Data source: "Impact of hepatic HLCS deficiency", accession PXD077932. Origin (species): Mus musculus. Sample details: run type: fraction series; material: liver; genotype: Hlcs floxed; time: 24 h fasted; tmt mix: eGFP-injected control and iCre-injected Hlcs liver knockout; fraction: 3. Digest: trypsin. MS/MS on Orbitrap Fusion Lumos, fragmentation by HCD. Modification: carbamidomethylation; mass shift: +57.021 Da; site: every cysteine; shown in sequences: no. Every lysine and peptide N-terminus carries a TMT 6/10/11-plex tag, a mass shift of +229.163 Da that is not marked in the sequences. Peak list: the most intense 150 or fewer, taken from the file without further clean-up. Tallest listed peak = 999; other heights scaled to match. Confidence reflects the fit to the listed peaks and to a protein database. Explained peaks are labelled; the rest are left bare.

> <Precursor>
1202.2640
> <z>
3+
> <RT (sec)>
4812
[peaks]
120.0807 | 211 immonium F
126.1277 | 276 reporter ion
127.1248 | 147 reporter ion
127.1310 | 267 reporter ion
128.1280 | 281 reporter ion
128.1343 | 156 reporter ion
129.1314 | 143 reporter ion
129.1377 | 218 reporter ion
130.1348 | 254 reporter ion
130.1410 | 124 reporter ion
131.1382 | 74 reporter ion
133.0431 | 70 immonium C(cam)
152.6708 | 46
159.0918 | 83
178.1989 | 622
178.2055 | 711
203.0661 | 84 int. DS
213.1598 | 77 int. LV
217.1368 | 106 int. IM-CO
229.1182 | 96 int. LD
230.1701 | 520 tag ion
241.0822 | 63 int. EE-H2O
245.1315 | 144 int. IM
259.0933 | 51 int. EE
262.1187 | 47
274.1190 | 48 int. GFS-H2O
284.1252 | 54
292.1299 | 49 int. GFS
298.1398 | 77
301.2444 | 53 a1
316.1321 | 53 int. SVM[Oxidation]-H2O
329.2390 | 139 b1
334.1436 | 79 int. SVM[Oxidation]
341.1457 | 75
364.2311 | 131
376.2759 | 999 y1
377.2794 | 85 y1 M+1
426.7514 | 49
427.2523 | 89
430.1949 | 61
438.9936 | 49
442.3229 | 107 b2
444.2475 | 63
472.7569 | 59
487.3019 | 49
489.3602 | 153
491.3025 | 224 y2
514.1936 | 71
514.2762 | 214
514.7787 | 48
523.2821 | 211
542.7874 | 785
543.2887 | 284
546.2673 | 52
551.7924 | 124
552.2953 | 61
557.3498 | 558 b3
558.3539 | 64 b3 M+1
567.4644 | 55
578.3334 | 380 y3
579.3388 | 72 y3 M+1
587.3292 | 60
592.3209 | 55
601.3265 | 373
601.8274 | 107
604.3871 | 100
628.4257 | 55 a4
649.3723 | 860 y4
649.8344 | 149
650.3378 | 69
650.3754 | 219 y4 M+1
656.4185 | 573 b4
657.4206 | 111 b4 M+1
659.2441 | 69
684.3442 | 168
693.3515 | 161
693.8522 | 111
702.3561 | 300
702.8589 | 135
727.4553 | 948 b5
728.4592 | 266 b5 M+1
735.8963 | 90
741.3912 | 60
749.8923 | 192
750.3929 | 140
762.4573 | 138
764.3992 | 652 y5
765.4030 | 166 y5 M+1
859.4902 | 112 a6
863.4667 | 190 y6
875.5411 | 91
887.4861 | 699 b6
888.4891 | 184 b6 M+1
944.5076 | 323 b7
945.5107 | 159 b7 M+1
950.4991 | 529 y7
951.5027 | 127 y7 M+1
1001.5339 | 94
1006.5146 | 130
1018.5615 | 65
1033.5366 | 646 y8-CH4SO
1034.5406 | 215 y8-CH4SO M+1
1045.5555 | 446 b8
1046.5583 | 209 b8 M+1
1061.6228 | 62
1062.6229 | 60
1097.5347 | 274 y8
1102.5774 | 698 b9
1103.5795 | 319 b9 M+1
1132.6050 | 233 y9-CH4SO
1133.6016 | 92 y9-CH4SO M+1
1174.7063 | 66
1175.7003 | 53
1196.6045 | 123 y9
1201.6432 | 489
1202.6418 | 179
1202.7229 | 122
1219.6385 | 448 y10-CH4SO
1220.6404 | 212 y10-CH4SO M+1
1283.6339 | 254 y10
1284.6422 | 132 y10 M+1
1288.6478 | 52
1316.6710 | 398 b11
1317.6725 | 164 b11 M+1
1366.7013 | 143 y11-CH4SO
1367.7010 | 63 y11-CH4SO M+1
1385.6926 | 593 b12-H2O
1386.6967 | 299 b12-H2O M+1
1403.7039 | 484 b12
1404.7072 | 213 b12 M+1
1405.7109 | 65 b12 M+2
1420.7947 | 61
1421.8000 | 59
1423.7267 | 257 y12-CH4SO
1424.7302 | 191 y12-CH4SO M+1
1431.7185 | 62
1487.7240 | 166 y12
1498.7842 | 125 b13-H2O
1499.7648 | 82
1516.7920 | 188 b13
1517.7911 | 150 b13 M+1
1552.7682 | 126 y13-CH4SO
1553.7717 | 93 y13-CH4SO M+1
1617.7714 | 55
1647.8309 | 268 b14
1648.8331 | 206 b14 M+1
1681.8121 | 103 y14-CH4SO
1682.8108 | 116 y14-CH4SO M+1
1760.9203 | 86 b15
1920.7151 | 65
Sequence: VLDVACGTGVDSIMLVEEGFSVM[Oxidation]SVDASDK
Match probability: 99%
Calculated mass: 3603.7764 Da; Mass error: -1.7 ppm; Share of listed intensity explained: 71%; Bond coverage: 25 of 29; Source protein: Glycine N-methyltransferase (Gnmt, Q9QXF8); Organism: Mus musculus; Stretches of unproven order: V10-D11, V16-E18, G19-F20